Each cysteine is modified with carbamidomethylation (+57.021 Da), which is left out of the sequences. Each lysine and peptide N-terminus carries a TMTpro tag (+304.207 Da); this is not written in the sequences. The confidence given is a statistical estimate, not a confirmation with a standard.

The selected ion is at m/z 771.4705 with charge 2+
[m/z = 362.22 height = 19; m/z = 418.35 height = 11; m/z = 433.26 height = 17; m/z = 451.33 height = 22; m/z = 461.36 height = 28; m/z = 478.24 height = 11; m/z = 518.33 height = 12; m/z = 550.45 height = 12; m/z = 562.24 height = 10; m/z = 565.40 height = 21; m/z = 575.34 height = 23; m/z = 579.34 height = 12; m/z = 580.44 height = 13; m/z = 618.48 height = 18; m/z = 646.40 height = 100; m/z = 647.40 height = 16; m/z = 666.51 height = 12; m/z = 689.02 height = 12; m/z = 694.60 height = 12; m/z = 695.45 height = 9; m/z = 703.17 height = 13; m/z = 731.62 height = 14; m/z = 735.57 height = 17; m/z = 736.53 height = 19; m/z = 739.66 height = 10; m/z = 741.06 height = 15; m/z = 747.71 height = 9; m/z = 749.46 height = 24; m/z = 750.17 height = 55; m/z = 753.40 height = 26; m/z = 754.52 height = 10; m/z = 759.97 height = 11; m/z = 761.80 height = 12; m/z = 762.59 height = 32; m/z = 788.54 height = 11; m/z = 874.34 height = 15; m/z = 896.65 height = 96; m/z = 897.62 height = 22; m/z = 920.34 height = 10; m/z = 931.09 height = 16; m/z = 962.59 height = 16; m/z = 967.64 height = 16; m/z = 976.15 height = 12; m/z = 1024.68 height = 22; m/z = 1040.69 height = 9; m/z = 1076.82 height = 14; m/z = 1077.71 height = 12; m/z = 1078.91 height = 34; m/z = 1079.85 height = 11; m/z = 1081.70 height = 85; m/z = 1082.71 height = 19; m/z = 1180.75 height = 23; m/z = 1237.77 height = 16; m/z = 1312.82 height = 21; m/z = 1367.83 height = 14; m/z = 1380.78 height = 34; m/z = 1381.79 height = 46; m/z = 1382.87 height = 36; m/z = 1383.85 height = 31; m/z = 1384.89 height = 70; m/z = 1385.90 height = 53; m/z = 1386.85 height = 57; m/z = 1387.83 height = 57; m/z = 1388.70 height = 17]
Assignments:
mz,ion
362.22,b1
433.26,a2
461.36,b2
518.33,b3
575.34,b4
618.48,a5
646.40,b5
647.40,b5 13C
762.59,precursor-H2O++
896.65,y8
897.62,y8 13C
967.64,y9
1024.68,y10
1040.69,b9
1081.70,y11
1082.71,y11 13C
1180.75,y12
1367.83,b12
Possible peptides: {"GVGGAPPTVTLLR": "99%"}
Mods: only the fixed ones
Calculated mass: 1540.9262 Da
Mass error: +0.2 ppm
Intensity explained: 37%
Cleavages seen: 7 of 12
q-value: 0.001
Protein: Prolow-density lipoprotein receptor-related protein 1 (LRP1, Q07954)
Position in protein: 771-783
Taxon: Homo sapiens
Measured neutral mass: 1540.926 Da

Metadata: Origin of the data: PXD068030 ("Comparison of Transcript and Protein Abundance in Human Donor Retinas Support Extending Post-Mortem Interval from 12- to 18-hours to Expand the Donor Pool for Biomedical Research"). Material from Homo sapiens was analysed. Recorded for this sample: material: retina (macular punch inferior to fovea); mixed in multiplex: post-mortem interval 12 h and 18 h, 7 donors; fraction: high pH fraction 27% acetonitrile. Protease used: trypsin. Acquisition details: instrument Orbitrap Eclipse, fragmentation CID. Fragment tolerance: 0.5 m/z.